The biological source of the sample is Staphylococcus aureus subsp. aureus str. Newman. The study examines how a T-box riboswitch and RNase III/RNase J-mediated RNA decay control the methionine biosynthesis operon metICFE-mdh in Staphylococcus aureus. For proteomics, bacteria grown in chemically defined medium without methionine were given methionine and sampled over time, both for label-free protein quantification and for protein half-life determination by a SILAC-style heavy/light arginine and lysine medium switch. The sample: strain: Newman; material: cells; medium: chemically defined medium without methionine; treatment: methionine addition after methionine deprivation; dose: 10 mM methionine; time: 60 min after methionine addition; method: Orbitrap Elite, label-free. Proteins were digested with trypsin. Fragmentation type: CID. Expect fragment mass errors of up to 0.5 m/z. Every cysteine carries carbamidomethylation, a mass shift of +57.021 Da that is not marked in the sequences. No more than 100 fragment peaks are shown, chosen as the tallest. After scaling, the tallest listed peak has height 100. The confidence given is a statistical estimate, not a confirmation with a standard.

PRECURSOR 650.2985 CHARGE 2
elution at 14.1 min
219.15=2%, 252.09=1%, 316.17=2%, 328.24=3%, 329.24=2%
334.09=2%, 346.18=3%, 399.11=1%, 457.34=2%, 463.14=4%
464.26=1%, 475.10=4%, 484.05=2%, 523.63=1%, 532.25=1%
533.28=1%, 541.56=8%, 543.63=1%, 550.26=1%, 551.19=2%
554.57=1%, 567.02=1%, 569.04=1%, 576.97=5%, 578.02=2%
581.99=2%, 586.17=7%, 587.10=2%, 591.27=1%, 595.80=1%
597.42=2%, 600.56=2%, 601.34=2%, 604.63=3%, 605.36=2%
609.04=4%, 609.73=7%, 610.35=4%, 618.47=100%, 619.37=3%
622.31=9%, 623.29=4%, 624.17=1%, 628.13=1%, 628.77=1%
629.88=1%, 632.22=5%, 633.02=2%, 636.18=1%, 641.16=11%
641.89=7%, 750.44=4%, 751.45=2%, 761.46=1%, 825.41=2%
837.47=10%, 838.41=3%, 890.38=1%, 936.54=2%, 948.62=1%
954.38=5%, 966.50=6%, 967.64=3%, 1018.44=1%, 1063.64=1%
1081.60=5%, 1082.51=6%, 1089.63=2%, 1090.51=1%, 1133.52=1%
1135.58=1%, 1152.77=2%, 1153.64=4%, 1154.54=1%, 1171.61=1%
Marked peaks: y3 +QAK 346.18 | y5 +FE 622.31 | y6 +K 750.44 | y7 +S 837.47 | y8 +E 966.50 | y9 +D 1081.60 | y9^2 541.56 | y10^2 +A 576.97 | b2 +M(+15.99)A 219.15 | b3 +D 334.09 | b4 +E 463.14 | b8 954.38 | b9 +Q 1082.51 | b10 +A 1153.64 | y3-H2O 328.24 | p-H2O^2 641.16 | b4+i 464.26 | y5+i 623.29 | y6+i 751.45 | y7+i 838.41 | y8+i 967.64 | b10+i 1154.54
Sequences that fit:
1. M(+15.99)ADESKFEQAK (0.99)
Calculated mass: 1298.5813 Da
Precursor error: +0.9 ppm
Share of listed intensity explained: 33%
Species: Staphylococcus aureus
Measured neutral mass: 1298.582 Da